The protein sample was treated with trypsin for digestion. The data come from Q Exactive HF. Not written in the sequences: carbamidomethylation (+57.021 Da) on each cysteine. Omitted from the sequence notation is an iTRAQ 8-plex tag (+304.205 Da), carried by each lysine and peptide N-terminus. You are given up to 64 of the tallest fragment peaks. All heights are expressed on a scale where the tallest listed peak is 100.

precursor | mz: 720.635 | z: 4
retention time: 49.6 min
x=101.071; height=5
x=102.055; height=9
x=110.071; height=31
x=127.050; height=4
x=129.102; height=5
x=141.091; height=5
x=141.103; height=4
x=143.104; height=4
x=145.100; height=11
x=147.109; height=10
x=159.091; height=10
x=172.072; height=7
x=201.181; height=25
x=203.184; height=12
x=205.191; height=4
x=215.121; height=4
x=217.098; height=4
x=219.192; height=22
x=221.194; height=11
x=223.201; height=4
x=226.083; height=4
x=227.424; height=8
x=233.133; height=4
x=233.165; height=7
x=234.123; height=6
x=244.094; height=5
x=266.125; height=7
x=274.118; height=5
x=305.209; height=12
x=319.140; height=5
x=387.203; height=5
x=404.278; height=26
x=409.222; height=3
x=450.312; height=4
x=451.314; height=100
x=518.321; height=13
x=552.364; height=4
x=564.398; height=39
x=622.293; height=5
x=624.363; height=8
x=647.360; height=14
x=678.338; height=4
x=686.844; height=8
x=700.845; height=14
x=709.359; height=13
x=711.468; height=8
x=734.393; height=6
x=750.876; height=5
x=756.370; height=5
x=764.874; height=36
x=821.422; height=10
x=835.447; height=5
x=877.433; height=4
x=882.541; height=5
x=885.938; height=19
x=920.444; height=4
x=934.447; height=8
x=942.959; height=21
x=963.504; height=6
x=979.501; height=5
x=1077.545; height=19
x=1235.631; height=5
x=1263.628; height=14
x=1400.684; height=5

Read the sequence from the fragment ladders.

Given a precursor m/z of 720.635 and a charge of 4+, the neutral mass equals 2878.511 Da.

y series, read from the C-terminus, starting from water plus a proton (19.018):
y1 451.314: +432.296 = K(+304.21)
y2 564.398: +113.084 = L/I
y3 711.468: +147.070 = F
y5 882.541: +171.073 = a gap (could be G + N, in either order)
The whole peptide (MH+) lies 1996.98 above the last y ion, matching a stretch that the mass alone does not identify

The b ions, taken from the N-terminus, build up from a proton (1.007):
b1 404.278: +403.271 = V with the terminal +304.21
b2 518.321: +114.043 = N
b3 647.360: +129.039 = E
b4 734.393: +87.033 = S
b5 835.447: +101.054 = T
b6 963.504: +128.057 = Q
b7 1077.545: +114.041 = N
b8 1263.628: +186.083 = W
b9 1400.684: +137.056 = H

Between the cleavages of b 1400.684 and y 882.541, by the precursor mass: 597.30 = a stretch that the mass alone does not identify

So far the sequence reads VNESTQNWH[597.30][171.073]FLK, with masses in place of the unread parts. Leu and Ile weigh the same, so both are written L.

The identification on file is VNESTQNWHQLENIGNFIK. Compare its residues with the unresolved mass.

QLENI accounts for the 597.30 gap (calc. 597.312).
GN accounts for the 171.073 gap (calc. 171.064).
The peptide's calculated mass is 2878.519 Da.

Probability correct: 99%
Fragment annotation: 451.314 -> y1+; 564.398 -> y2+; 764.874 -> b10++; 110.071 -> imm. H; 404.278 -> b1+; 942.959 -> b13++; 885.938 -> b12++; 1077.545 -> b7+; 700.845 -> b9++; 1263.628 -> b8+; 647.360 -> b3+; 518.321 -> b2+; 159.091 -> imm. W; 821.422 -> b11++; 102.055 -> imm. E; 711.468 -> y3+; 934.447 -> b13-NH3++; 172.072 -> int(GN); 266.125 -> int(HQ); 963.504 -> b6+; 734.393 -> b4+; 101.071 -> imm. Q; 835.447 -> b5+; 244.094 -> int(NE); 319.140 -> int(GNF); 756.370 -> b10-NH3++; 1235.631 -> a8+; 1400.684 -> b9+; 882.541 -> y5+; 877.433 -> b12-NH3++; 226.083 -> int(NE-H2O)